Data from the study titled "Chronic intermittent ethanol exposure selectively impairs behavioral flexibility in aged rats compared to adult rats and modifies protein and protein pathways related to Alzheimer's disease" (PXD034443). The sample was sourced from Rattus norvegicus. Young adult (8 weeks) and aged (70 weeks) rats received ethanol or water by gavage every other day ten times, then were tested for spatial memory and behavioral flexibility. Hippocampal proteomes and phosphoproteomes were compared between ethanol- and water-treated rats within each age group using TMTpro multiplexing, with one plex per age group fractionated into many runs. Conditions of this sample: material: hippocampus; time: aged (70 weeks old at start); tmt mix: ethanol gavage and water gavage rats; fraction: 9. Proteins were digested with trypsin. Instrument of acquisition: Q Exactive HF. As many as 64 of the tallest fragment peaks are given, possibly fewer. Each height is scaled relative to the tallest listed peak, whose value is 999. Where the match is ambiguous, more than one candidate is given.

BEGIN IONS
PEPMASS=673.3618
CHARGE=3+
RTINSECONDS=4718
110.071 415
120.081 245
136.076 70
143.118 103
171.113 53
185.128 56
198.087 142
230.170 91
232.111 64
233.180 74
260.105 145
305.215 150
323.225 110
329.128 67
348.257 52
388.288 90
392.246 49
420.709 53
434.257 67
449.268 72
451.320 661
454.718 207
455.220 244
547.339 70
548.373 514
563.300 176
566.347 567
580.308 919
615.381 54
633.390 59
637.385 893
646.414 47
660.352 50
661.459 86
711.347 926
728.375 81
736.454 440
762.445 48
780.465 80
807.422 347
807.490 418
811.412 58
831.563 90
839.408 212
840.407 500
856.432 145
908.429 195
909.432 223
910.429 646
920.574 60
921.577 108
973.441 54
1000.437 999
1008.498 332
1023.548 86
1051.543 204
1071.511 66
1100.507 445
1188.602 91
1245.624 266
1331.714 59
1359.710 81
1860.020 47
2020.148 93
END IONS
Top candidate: (tmtpro)-SGMMQC(cam)VIAVADK(tmtpro)
Posterior probability: 99%
Alternative assignments: none
Chemical formula: C73[13C]14H150N18[15N]4O25S3
Theoretical neutral mass: 2017.0656 Da
Mass error: -1.0 ppm
Backbone bonds with an ion: 11 of 12
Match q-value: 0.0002
Observed mass: 2017.064 Da
Marked peaks: 305.215 = intact tag | 392.246 = b1 | 449.268 = b2 | 451.320 = y1 | 566.347 = y2 | 580.308 = b3 | 637.385 = y3 | 711.347 = b4 | 736.454 = y4 | 807.490 = y5 | 811.412 = a5 | 839.408 = b5 | 920.574 = y6